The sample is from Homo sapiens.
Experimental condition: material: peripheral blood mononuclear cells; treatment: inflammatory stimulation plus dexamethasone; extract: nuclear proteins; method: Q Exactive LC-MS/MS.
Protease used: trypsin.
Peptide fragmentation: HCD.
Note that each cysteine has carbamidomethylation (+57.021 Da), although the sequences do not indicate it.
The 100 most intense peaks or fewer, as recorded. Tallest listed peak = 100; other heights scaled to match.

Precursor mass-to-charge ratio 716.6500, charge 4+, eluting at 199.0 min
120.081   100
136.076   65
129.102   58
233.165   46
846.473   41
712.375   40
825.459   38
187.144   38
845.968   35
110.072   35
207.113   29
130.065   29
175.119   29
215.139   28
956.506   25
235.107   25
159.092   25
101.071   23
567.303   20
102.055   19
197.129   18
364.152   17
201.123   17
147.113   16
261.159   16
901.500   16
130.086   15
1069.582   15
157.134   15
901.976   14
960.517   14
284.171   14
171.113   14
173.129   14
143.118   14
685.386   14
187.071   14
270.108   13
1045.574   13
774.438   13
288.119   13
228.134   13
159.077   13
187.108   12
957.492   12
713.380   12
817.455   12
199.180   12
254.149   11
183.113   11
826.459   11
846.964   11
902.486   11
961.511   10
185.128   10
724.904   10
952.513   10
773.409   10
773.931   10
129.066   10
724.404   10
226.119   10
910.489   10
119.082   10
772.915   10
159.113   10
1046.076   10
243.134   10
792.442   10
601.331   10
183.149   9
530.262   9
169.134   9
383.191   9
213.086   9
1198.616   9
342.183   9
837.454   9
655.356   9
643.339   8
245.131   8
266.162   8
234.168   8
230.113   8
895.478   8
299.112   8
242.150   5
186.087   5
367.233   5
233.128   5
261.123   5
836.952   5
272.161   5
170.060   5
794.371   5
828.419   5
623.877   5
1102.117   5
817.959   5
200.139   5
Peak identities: y1 +K 147.113, y2 +H 284.171, y4 +PW 567.303, y6 +PK 792.442, y12^2 724.404, y13^2 +V 773.931, y14^2 +S 817.455, y15^2 +G 845.968, y17^2 +TQ 960.517, y20^2 +LGL 1102.117, b2 +LF 261.159, b7 774.438, b10 +GLT 1045.574, y1-18 129.102, y1-17 130.086, y2-18 266.162, y15-18^2 836.952, y15-17^2 837.454, y16-17^2 901.500, b5-18 530.262, b6-18 643.339, a2 233.165, int GLT-18 254.149, int GET-18 270.108, int GLT 272.161, int GET 288.119, immonium Q 101.071, immonium E 102.055, immonium H 110.072, immonium F 120.081, immonium W 159.092, a2 isotope 234.168, y12^2 isotope 724.904, y14^2 isotope 817.959, y15^2 isotope 846.473
Top hit: LFGETILGLTQGSVSDLLARPKPWHK
Posterior probability: 99%
Modified residues: none
Formula: C132H211N35O36
Matched intensity: 43%
Protein: Homeobox protein cut-like 1 (CUX1, P39880)
Position in protein: 1148-1173
Neutral mass: 2862.571 Da
Stretches of unproven order: L1-F2, G3-I6, G8-L9, S15-R20, P21-K22, P23-W24